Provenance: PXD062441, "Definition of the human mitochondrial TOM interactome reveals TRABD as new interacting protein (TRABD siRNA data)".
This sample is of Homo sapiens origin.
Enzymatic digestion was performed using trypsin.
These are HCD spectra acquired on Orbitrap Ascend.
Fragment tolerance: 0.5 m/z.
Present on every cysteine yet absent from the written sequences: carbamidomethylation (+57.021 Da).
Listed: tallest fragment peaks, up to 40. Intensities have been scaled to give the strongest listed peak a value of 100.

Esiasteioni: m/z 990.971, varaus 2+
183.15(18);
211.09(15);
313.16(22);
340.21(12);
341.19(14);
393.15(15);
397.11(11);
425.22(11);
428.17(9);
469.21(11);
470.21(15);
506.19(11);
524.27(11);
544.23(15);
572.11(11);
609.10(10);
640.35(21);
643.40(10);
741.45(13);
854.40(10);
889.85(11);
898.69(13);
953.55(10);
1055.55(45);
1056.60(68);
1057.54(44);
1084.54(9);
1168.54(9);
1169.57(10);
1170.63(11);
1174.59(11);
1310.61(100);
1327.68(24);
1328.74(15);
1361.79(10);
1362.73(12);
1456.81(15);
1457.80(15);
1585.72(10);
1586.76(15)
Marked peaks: 313.16 (y2+), 428.17 (y3+), 544.23 (a5+), 572.11 (b5+), 640.35 (y5+), 643.40 (a6+), 741.45 (y6+), 854.40 (y7+), 953.55 (y8+), 1084.54 (y9+), 1310.61 (y11+)
Likeliest peptide: FFGGYVPEMVLTPDDQR[Label:13C(6)15N(4)]
ID confidence: 99%
Modified residues: a heavy SILAC label on R17 | Chemical formula: C84[13C]6H131N17[15N]4O27S | Calculated monoisotopic mass: 1979.9327 Da | Bond coverage: 9 of 16 | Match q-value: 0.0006 | Protein: Methionine--tRNA ligase, cytoplasmic (MARS1, P56192) | Species: Homo sapiens